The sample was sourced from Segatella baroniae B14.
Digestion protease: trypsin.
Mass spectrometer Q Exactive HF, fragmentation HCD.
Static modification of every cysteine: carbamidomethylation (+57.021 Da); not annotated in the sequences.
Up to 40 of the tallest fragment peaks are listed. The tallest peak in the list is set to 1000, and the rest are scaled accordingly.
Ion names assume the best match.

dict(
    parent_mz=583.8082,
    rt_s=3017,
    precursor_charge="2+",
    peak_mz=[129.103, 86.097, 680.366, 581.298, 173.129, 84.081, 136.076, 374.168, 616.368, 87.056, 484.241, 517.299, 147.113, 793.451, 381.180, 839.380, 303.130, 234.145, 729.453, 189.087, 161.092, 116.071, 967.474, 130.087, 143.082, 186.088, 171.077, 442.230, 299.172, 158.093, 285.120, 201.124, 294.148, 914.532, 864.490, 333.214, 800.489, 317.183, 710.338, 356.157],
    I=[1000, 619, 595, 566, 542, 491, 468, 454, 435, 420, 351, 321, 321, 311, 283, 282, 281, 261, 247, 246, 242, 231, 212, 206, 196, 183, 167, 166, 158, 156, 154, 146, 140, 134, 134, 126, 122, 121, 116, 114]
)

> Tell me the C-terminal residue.
K, that is, lysine.

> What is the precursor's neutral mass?
The expression (m/z − 1.00728) × 2 evaluates to 1165.602 Da.

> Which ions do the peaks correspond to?
147.11 [y1], 294.15 [y2], 381.18 [y3], 581.30 [y5], 680.37 [y6], 793.45 [y7], 864.49 [y8], 189.09 [b2], 303.13 [b3], 374.17 [b4], 129.10 [y1-H2O], 130.09 [y1-NH3], 317.18 [y3-CH4SO], 517.30 [y5-CH4SO], 616.37 [y6-CH4SO], 729.45 [y7-CH4SO], 800.49 [y8-CH4SO], 914.53 [y9-CH4SO], 171.08 [b2-H2O], 285.12 [b3-H2O], 356.16 [b4-H2O], 161.09 [a2], 158.09 [NA-CO internal], 173.13 [SL-CO internal], 186.09 [NA internal], 201.12 [SL internal], 299.17 [NAL internal], 84.08 [K-NH3 immonium], 86.10 [L/I immonium], 87.06 [N immonium]

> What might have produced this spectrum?
STNALVSLSM(+15.99)K
Posterior probability: 99%
Close rivals: n/a

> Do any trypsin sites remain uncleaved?
No missed sites.

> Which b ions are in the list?
b2, b3 and b4.